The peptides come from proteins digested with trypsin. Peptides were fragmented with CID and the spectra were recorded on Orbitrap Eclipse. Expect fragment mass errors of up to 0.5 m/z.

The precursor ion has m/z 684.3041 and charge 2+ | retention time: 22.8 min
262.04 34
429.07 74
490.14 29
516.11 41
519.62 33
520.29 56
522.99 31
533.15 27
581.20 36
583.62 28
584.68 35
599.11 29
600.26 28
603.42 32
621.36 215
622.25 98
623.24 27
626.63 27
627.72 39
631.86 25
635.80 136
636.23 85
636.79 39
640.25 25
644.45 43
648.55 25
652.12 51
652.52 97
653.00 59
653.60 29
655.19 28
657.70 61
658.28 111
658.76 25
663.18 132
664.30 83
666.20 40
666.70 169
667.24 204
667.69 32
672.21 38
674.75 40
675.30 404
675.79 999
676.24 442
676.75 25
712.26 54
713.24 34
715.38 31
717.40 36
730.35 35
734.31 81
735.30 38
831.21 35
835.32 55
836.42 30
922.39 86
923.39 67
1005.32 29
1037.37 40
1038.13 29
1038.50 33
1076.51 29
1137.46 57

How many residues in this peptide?
12 residues.

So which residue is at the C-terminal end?
The residue is lysine (K).

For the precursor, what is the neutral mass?
1366.594 Da, which is the difference m/z − 1.00728 multiplied by 2.

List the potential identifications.
- QCVDSTLTEEDK	firm, 99%

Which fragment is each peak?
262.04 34 y2
429.07 74 b4-NH3
490.14 29 unknown
516.11 41 b5-NH3
519.62 33 unknown
520.29 56 y4
522.99 31 unknown
533.15 27 b5
581.20 36 unknown
583.62 28 unknown
584.68 35 unknown
599.11 29 unknown
600.26 28 unknown
603.42 32 unknown
621.36 215 y5
622.25 98 y5 isotope
623.24 27 unknown
626.63 27 unknown
627.72 39 unknown
631.86 25 unknown
635.80 136 unknown
636.23 85 unknown
636.79 39 unknown
640.25 25 unknown
644.45 43 unknown
648.55 25 unknown
652.12 51 unknown
652.52 97 unknown
653.00 59 unknown
653.60 29 unknown
655.19 28 unknown
657.70 61 unknown
658.28 111 unknown
658.76 25 unknown
663.18 132 unknown
664.30 83 unknown
666.20 40 unknown
666.70 169 unknown
667.24 204 unknown
667.69 32 unknown
672.21 38 unknown
674.75 40 unknown
675.30 404 parent-H2O++
675.79 999 unknown
676.24 442 parent-NH3++
676.75 25 unknown
712.26 54 unknown
713.24 34 unknown
715.38 31 unknown
717.40 36 unknown
730.35 35 b7-NH3
734.31 81 y6
735.30 38 y6 isotope
831.21 35 unknown
835.32 55 y7
836.42 30 y7 isotope
922.39 86 y8
923.39 67 unknown
1005.32 29 unknown
1037.37 40 y9
1038.13 29 unknown
1038.50 33 unknown
1076.51 29 unknown
1137.46 57 unknown

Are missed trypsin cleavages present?
Count: 0.

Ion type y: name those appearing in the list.
y2, y4, y5, y6, y7, y8 and y9.

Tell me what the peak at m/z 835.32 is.
The annotation at m/z 835.32 is y7, which stands for the last 7 residues (TLTEEDK), charge 1+.